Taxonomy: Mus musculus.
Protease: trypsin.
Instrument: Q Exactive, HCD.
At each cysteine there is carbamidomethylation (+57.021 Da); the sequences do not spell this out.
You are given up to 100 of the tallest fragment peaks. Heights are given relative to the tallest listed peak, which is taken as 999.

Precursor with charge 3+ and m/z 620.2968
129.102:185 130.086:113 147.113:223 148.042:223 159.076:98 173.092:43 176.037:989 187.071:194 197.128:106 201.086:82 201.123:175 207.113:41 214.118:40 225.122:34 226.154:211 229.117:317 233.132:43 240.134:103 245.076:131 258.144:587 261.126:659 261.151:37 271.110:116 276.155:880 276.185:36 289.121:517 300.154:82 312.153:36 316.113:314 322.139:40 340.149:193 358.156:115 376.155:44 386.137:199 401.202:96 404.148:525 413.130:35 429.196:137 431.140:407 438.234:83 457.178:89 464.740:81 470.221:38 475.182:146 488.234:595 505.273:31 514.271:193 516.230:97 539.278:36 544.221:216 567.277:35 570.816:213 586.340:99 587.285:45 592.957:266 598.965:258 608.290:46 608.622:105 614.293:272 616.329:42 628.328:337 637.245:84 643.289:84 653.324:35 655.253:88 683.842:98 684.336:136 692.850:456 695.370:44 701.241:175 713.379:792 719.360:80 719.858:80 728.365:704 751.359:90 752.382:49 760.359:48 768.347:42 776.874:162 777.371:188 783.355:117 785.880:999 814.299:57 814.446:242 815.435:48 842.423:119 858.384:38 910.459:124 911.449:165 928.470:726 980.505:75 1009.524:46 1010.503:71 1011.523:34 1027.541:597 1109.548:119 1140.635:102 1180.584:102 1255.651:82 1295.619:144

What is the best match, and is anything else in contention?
{"[+27.9949]-M[+15.9949]LDAEDIVNTPKPDEK": "90%"}

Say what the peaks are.
129.102 y_1-H2O
130.086 y_1-NH3
147.113 y_1
148.042 a_1
159.076 DA-CO internal
173.092 AE-CO internal
176.037 b_1
187.071 DA internal
201.086 AE internal
201.123 LD-CO internal
214.118 VN internal
225.122 b_2-CH4SO
226.154 PK internal
229.117 LD internal
245.076 ED internal
258.144 y_2-H2O
261.126 a_2
271.110 b_2-H2O
276.155 y_2
289.121 b_2
300.154 y_5-NH3(2+)
316.113 DAE internal
340.149 b_3-CH4SO
376.155 a_3
386.137 b_3-H2O
404.148 b_3
429.196 LDAE internal
431.140 DAED internal
438.234 PKPD internal
457.178 b_4-H2O
464.740 y_8(2+)
470.221 y_4-H2O
475.182 b_4
488.234 y_4
505.273 y_9-H2O(2+)
514.271 y_9(2+)
567.277 PKPDE internal
570.816 y_10(2+)
598.965 prec-CH4SO(3+)
614.293 prec-H2O(3+)
616.329 y_5
628.328 y_11(2+)
655.253 b_6-CH4SO
683.842 y_12-H2O(2+)
684.336 y_12-NH3(2+)
692.850 y_12(2+)
695.370 y_6-H2O
701.241 b_6-H2O
713.379 y_6
719.360 y_13-H2O(2+)
719.858 y_13-NH3(2+)
728.365 y_13(2+)
776.874 y_14-H2O(2+)
777.371 y_14-NH3(2+)
783.355 b_14-H2O(2+)
785.880 y_14(2+)
842.423 y_15(2+)
910.459 y_8-H2O
911.449 y_8-NH3
928.470 y_8
1009.524 y_9-H2O
1027.541 y_9
1255.651 y_11

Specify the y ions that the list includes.
y1, y2, y4, y5, y6, y8, y9, y10, y11, y12, y13, y14 and y15.